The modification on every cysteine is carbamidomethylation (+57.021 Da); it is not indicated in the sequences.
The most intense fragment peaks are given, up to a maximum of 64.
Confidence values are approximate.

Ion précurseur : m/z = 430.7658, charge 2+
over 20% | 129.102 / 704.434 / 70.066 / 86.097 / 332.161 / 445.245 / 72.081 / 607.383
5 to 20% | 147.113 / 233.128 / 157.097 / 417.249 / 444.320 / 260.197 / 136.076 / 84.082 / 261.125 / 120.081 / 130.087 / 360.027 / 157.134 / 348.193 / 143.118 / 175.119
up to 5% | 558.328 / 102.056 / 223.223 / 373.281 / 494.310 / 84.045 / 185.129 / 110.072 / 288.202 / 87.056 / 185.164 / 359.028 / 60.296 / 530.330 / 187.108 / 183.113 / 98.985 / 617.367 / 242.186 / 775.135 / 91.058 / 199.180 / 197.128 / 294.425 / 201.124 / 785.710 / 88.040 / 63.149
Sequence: GVPYAIIK
Match probability: 99%
PTMs: none
Monoisotopic mass: 859.5167 Da
Explained intensity: 85%
Bond coverage: 6 of 7
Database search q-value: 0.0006
Source protein: 60S ribosomal protein L8 (BJF96_g85, A0A2J8CGX8)
Position in protein: 176-183
Neutral mass: 859.517 Da
Specificity: one end was not made by the enzyme
Residues whose order the peaks leave open: G1-V2
Explained peaks:
147.113: y_1
260.197: y_2
373.281: y_3
444.320: y_4
607.383: y_5
704.434: y_6
157.097: b_2
130.087: y_1-NH3
242.186: y_2-H2O
129.102: a_2
157.134: internal-AI-CO
185.129: internal-AI
197.128: internal-VP
233.128: internal-PY-CO
261.125: internal-PY
332.161: internal-PYA
348.193: internal-YAI
445.245: internal-PYAI
558.328: internal-PYAII
70.066: imm. P
72.081: imm. V
84.082: imm. K-NH3
86.097: imm. L/I
136.076: imm. Y

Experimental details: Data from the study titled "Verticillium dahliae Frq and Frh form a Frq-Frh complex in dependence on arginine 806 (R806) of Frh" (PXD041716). Organism(s): Verticillium dahliae JR2. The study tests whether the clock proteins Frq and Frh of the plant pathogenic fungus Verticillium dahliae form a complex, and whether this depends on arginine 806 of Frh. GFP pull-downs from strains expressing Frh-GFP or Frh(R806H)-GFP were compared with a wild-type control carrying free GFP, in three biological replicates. The sample: strain: JR2; material: mycelium; medium: simulated xylem medium; time: 2 days; extract: GFP pull-down eluate. Peptides were generated by digestion with trypsin. Spectrometer: Q Exactive HF. Fragment m/z values are singly charged equivalents where a charge could be assigned, and as recorded otherwise.